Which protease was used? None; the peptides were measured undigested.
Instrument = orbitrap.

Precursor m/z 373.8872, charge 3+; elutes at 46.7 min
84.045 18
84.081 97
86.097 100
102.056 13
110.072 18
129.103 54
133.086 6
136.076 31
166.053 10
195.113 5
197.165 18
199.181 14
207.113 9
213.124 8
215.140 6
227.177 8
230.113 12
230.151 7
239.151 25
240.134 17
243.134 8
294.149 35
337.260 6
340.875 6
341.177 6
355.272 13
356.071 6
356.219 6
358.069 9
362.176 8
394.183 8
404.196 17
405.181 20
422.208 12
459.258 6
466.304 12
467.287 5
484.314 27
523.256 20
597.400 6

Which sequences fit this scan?
1. KLLELTQKM(+15.99): confident, 99%

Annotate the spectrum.
y1 +M(+15.99) (166.053), y2 +K (294.149), y3 +Q (422.208), y4 +T (523.256), b3 +KLL (355.272), b4 +E (484.314), b5 +L (597.400), y2-CH4SO (230.151), y3-H2O (404.196), y3-NH3 (405.181), y4-CH4SO (459.258), b3-H2O (337.260), b4-H2O (466.304), b4-NH3 (467.287), int LLE (356.219), immonium E-H2O (84.045), immonium K-NH3 (84.081), immonium L/I (86.097), immonium E (102.056)